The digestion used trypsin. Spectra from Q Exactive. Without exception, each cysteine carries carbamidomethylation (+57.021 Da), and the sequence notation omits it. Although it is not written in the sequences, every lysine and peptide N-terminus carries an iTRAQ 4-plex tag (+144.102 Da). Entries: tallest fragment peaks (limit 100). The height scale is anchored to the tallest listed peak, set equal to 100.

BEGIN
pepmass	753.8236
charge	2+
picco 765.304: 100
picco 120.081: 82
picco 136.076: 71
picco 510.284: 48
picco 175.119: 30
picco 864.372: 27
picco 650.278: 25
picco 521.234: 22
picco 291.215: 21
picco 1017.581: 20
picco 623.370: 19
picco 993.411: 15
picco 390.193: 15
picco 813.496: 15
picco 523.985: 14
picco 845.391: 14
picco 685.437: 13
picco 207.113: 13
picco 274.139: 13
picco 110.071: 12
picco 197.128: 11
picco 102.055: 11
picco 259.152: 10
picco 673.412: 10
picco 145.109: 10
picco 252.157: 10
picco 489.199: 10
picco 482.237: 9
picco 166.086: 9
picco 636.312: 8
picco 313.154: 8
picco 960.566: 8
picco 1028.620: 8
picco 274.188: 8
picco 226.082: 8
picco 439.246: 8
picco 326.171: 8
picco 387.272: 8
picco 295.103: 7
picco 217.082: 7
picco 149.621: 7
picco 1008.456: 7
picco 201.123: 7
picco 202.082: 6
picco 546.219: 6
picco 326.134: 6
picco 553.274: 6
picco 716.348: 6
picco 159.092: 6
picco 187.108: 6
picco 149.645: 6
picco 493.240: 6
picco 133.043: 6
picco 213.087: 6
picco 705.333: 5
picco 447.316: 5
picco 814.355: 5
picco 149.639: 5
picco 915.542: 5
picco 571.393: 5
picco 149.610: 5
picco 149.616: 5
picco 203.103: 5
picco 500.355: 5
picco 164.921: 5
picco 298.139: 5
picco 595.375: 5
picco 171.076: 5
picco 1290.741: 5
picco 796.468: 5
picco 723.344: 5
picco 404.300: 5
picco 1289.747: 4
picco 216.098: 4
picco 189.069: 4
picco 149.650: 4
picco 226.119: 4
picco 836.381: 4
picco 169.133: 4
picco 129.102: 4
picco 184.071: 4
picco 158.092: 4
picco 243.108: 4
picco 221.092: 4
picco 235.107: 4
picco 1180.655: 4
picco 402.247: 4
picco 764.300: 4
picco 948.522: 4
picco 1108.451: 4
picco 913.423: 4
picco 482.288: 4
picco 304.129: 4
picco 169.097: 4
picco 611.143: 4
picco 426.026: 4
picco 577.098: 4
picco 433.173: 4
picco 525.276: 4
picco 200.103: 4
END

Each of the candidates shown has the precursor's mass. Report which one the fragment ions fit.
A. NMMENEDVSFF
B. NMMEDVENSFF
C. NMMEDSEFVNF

Candidate B: NMMEDVENSFF. b and y ions matched: 6 for A, 9 for B and 6 for C.

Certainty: secure
Peak assignments: [(102.055, "Imm-E"), (120.081, "Imm-F"), (145.109, "intact tag"), (166.086, "y1"), (259.152, "b1"), (313.154, "y2"), (390.193, "b2"), (493.240, "a3"), (521.234, "b3"), (650.278, "b4"), (765.304, "b5"), (836.381, "a6"), (864.372, "b6"), (993.411, "b7")]